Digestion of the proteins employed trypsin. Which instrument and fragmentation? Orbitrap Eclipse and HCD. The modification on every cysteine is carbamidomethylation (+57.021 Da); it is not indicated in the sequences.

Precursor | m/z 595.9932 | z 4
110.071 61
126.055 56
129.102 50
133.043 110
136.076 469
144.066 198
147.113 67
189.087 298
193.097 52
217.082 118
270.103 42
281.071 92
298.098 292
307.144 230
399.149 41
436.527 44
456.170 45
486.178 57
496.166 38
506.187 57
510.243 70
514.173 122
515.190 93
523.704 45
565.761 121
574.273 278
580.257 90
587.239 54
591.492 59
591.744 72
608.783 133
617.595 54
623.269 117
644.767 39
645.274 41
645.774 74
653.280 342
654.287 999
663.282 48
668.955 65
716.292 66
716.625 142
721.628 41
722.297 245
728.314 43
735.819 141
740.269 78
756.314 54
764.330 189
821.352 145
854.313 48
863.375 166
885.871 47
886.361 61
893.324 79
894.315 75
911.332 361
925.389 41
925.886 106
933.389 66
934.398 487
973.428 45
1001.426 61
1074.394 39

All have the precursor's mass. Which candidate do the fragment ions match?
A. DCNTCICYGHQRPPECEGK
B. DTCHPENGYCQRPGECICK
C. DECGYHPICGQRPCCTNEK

The answer is B, DTCHPENGYCQRPGECICK.

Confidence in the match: 99%
Annotation:
- Imm-H, 110.071
- y(1)-H2O, 129.102
- Imm-C(cam), 133.043
- Imm-Y, 136.076
- y(1), 147.113
- a(2), 189.087
- b(2), 217.082
- internal-CH-CO, 270.103
- internal-CH, 298.098
- y(2), 307.144
- y(10)+++, 436.527
- b(8)++, 456.170
- a(4), 486.178
- b(4)-H2O, 496.166
- y(8)++, 510.243
- b(4), 514.173
- y(9)-NH3++, 565.761
- y(9)++, 574.273
- y(4), 580.257
- precursor-H2O++++, 591.492
- precursor-H2O++++ isotope, 591.744
- y(15)+++, 623.269
- y(10)-NH3++, 645.774
- y(10)++, 654.287
- y(16)+++, 668.955
- y(17)+++, 722.297
- y(11)++, 735.819
- b(6), 740.269
- y(12)++, 764.330
- y(13)++, 821.352
- b(7), 854.313
- y(7), 863.375
- y(14)++, 885.871
- b(8)-H2O, 893.324
- b(8), 911.332
- y(15)-H2O++, 925.389
- y(15)-NH3++, 925.886
- y(15)++, 934.398
- b(9), 1074.394